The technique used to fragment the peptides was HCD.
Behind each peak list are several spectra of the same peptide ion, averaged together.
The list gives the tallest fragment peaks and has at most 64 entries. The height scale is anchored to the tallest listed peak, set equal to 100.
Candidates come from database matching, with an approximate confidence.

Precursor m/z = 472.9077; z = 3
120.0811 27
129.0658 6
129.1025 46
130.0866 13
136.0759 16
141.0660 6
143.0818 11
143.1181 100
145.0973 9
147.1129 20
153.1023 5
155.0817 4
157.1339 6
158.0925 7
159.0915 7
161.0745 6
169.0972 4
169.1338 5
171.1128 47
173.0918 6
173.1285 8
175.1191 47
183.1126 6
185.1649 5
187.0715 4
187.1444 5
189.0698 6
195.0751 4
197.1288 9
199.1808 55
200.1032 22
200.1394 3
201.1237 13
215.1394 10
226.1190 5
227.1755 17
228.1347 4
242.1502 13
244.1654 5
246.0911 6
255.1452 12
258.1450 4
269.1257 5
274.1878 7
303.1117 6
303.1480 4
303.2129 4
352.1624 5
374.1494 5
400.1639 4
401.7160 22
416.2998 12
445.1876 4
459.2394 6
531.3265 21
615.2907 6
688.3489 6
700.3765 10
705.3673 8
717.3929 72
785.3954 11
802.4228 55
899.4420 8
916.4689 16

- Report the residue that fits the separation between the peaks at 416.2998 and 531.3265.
  Subtraction gives 115.0267, which matches the residue mass of aspartate (D) (115.0269).

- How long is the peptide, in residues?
  Residues: 13.

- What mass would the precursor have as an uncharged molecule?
  Computed: 1415.701 Da. Method: (m/z − 1.00728) × 3.

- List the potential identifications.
  AVAAGMNPM[+43.0058]DLKR (0.99)

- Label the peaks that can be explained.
  * 175.1191 = y1
* 303.2129 = y2
* 416.2998 = y3
* 531.3265 = y4
* 705.3673 = y5
* 802.4228 = y6
* 401.7160 = y6++
* 916.4689 = y7
* 171.1128 = b2
* 242.1502 = b3
* 615.2907 = b7
* 158.0925 = y1-NH3
* 200.1394 = y3-NH3++
* 688.3489 = y5-NH3
* 785.3954 = y6-NH3
* 899.4420 = y7-NH3
* 153.1023 = b2-H2O
* 143.1181 = a2
* 129.0658 = int(AG)
* 143.0818 = int(AA)
* 161.0745 = int(GM-CO)
* 189.0698 = int(GM)
* 200.1032 = int(AAG)
* 246.0911 = int(MN)
* 303.1117 = int(GMN)
* 374.1494 = int(AGMN)
* 400.1639 = int(GMNP)

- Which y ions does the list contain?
  y1, y2, y3, y4, y5, y6 and y7.

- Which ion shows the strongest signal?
  That's a2 at m/z 143.1181, in other words the first 2 residues (AV), charge 1+, minus CO.

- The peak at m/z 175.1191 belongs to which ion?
  m/z 175.1191: y1, the last residue (R), charge 1+.